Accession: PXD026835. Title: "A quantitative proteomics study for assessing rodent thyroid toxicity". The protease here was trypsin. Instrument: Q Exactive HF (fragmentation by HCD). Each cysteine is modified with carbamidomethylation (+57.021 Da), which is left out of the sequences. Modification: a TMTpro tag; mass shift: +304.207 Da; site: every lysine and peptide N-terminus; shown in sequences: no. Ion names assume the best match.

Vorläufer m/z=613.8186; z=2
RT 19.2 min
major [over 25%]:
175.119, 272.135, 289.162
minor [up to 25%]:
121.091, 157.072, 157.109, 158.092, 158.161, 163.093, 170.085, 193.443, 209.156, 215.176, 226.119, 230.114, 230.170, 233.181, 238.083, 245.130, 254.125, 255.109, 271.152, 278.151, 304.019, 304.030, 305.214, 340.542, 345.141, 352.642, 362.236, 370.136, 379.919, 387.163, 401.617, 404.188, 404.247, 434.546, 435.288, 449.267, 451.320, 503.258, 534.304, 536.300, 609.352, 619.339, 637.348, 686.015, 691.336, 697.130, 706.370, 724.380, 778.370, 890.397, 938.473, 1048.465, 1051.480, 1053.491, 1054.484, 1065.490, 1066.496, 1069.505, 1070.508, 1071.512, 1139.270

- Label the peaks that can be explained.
  175.119	y1
289.162	y2
404.188	y3
503.258	y4
691.336	y6
778.370	y7
362.236	b1
449.267	b2
536.300	b3
637.348	b4
724.380	b5
938.473	b7
157.109	y1-18
158.092	y1-17
271.152	y2-18
272.135	y2-17
387.163	y3-17
619.339	b4-18
706.370	b5-18
609.352	a4
305.214	cleaved tag

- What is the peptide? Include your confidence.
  {"GSSTSVDNR": 0.99}

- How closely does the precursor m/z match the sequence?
  We calculate m/z 613.8184, so the error is +0.3 ppm.

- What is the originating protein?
  Ubiquitin carboxyl-terminal hydrolase 47 (Usp47, A0A8I6A571), residues 936 to 944.

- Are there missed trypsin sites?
  The peptide contains none.